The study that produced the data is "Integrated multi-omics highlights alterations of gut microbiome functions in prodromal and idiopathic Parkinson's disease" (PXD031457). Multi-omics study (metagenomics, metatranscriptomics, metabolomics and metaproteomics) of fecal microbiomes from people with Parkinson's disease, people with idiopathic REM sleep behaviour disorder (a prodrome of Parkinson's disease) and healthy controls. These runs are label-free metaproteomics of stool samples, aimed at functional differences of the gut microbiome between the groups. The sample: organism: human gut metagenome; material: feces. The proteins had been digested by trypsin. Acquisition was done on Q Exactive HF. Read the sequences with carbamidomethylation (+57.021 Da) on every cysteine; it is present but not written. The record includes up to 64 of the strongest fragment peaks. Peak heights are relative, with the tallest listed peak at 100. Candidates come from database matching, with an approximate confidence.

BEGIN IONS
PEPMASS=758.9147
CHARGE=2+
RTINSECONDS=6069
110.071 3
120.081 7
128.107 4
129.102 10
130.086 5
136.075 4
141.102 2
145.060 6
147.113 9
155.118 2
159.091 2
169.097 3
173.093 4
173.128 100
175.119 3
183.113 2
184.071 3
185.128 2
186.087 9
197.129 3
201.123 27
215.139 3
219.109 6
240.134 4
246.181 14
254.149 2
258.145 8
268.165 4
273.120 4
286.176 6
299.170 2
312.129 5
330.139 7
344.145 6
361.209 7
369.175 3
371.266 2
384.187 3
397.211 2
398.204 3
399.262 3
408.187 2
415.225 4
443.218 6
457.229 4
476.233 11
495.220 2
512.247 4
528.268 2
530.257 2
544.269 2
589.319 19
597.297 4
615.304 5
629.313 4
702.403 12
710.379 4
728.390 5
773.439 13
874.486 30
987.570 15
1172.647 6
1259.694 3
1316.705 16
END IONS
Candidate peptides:
1. TVGSGQITALLDDVK, probability 0.50
2. TVGSGQITAILDDVK, probability 0.50
Leucine and isoleucine cannot be told apart here.
Neutral mass: 1515.815 Da
Fragment annotation for the leading candidate:
| m/z | ion |
|---|---|
| 173.128 | a2 |
| 874.486 | y8 |
| 201.123 | b2 |
| 589.319 | y5 |
| 1316.705 | y13 |
| 987.570 | y9 |
| 246.181 | y2 |
| 773.439 | y7 |
| 702.403 | y6 |
| 476.233 | y4 |
| 129.102 | y1-H2O |
| 147.113 | y1 |
| 186.087 | internal GQ |
| 258.145 | b3 |
| 330.139 | internal GSGQ |
| 361.209 | y3 |
| 286.176 | internal ITA |
| 1172.647 | y11 |
| 145.060 | internal GS |
| 344.145 | internal LDD |
| 130.086 | y1-NH3 |
| 173.093 | internal TA |
| 273.120 | internal SGQ |
| 457.229 | internal LLDD |
| 512.247 | b6-H2O |
| 268.165 | internal ITA-H2O |
| 240.134 | b3-H2O |
| 384.187 | b5-H2O |
| 399.262 | internal ITAL |
| 197.129 | internal IT-H2O |
| 215.139 | internal IT |
| 183.113 | b2-H2O |
| 185.128 | internal AL |
| 530.257 | b6 |
| 299.170 | internal GQI |